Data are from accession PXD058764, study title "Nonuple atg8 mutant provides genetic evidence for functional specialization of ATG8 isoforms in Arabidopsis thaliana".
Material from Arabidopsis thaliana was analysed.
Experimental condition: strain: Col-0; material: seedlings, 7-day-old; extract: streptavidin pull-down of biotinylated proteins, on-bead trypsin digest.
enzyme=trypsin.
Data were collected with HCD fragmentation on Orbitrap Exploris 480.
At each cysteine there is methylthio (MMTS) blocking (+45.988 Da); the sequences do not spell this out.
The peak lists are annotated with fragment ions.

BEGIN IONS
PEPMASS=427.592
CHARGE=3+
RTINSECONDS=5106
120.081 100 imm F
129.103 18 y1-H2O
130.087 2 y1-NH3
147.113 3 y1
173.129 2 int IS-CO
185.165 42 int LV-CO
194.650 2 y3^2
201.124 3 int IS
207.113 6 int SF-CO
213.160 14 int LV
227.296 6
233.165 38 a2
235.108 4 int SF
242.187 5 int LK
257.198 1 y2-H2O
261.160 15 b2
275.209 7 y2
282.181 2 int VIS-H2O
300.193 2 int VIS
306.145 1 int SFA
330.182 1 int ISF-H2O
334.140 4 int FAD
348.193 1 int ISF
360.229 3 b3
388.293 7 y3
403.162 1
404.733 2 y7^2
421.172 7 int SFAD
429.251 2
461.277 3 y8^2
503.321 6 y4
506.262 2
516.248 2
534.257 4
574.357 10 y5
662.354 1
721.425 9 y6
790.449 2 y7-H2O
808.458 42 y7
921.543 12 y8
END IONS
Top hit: FLVISFADLKK - high
PTMs: none
Molecular formula: C63H101N13O15
Monoisotopic mass: 1279.7540 Da
Residues the ladder does not order: F1-L2